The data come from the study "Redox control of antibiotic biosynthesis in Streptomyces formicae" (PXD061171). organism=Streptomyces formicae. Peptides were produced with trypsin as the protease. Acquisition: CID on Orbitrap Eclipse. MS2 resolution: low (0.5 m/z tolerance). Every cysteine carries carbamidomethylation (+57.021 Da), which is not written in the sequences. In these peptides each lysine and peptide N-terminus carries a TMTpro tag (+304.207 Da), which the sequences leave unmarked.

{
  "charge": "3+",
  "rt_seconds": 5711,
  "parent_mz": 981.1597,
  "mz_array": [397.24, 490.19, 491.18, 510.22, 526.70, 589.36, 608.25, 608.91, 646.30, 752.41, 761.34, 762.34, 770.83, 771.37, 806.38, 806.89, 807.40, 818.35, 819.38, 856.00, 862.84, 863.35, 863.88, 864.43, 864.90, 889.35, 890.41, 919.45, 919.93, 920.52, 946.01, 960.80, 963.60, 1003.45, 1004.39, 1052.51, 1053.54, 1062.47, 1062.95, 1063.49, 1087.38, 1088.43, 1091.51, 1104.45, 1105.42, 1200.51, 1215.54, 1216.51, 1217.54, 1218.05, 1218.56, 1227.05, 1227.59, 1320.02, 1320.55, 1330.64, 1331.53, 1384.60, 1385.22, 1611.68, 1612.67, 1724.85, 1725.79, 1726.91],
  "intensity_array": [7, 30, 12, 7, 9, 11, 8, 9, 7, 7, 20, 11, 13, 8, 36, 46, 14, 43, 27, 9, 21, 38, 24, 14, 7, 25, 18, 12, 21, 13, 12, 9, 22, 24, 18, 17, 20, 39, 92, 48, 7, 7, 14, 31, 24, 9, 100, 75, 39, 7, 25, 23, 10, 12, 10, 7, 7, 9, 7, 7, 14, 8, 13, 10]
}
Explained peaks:
490.19	y3
646.30	y5
761.34	y6
818.35	y7
889.35	y8
1003.45	y9
1104.45	y10
1217.54	y11
1330.64	y12
863.88	y16++
752.41	b4
1052.51	b8
526.70	b8++
1215.54	b9
608.25	b9++
770.83	b12++
1611.68	b13
806.89	b13++
1724.85	b14
862.84	b14++
919.93	b15++
1062.95	b18++
1091.51	b19++
1227.05	b22++
1320.02	b23++
1087.38	y10-NH3
1200.51	y11-NH3
1053.54	b18-H2O++
589.36	b3 or y4
1384.60	b24++ or y13-NH3
491.18	y3 M+1
762.34	y6 M+1
819.38	y7 M+1
1004.39	y9 M+1
1105.42	y10 M+1
1216.51	b9 M+1
Top candidate: VANYGGDAYPDLAILTNAGDGVWER (confident)
Modified residues: only the fixed ones
Chemical formula: C125[13C]7H198N32[15N]2O42
Calculated monoisotopic mass: 2940.4578 Da
Mass error: -0.2 ppm
Intensity explained: 67%
Organism: Streptomyces formicae
Observed mass: 2940.457 Da